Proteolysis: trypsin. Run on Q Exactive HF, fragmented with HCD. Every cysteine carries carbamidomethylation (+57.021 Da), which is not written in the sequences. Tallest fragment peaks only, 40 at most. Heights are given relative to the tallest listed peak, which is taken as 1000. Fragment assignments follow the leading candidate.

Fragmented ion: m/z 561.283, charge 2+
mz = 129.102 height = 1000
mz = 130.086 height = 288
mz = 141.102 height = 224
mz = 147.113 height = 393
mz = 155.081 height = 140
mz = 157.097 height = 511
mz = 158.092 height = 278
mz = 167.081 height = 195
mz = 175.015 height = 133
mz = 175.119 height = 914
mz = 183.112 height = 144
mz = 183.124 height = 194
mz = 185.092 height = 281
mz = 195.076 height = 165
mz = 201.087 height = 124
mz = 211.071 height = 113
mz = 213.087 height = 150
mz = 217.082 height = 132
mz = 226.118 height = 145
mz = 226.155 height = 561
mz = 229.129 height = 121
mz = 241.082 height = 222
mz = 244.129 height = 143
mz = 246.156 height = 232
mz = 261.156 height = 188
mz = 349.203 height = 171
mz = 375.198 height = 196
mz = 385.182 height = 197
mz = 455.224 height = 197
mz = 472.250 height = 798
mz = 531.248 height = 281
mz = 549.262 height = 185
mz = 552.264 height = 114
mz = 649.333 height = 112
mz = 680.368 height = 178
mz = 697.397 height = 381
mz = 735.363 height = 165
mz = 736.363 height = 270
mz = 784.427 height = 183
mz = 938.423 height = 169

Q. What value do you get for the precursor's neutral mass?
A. (m/z − 1.00728) × 2 = 1120.551 Da.

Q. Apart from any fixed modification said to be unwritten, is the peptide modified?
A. Yes, the following: cyclisation to pyroglutamate on the N-terminus.

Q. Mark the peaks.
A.
129.102	y1-H2O
130.086	y1-NH3
147.113	y1
213.087	a2
241.082	b2
244.129	y2-NH3
261.156	y2
349.203	y6(2+)
375.198	y3
455.224	y4-NH3
472.250	y4
680.368	y6-NH3
697.397	y6
784.427	y7

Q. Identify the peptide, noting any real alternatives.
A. [Gln->pyro-Glu]-QEPSPKPNNK
Match confidence: 99%
Next best: none